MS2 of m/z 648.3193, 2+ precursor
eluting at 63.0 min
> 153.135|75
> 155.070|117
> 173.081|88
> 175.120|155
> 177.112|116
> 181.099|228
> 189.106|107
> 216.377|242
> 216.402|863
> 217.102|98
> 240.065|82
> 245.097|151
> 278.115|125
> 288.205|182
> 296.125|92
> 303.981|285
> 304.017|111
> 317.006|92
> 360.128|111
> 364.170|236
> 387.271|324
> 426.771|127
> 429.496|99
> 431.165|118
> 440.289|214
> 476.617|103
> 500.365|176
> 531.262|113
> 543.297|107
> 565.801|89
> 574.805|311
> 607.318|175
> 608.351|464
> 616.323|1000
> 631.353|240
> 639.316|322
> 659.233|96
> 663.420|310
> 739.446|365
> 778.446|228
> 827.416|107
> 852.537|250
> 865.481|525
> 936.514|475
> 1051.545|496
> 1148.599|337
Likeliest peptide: M(+15.99)PDASDYIVLR
Probability: 0.99
Modified residues: oxidation on M1
Error: +1.0 ppm
Bonds covered: 10 of 10
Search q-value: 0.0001
Neutral mass: 1294.624 Da
Order not shown by the fragments: none
Marked peaks: {"616.323": "parent-CH4SO 2+", "865.481": "y7", "1051.545": "y9", "936.514": "y8", "1148.599": "y10", "387.271": "y3", "639.316": "parent-H2O 2+", "574.805": "y10 2+", "663.420": "y5", "181.099": "b2-CH4SO", "778.446": "y6", "288.205": "y2", "500.365": "y4", "175.120": "y1", "245.097": "b2", "431.165": "b4", "360.128": "b3", "217.102": "a2", "296.125": "b3-CH4SO", "565.801": "y10-H2O 2+"}

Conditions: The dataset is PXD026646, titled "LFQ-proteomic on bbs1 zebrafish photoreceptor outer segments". The sample originates from Danio rerio. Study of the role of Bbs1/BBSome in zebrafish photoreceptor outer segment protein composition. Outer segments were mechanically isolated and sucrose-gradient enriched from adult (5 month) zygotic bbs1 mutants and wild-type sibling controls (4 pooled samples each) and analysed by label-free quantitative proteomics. Sample conditions: material: photoreceptor outer segments (retina); genotype: bbs1 knockout; time: adult, 5 months; extract: sucrose gradient enriched outer segments. Proteolysis: trypsin. Measured on Q Exactive HF (HCD).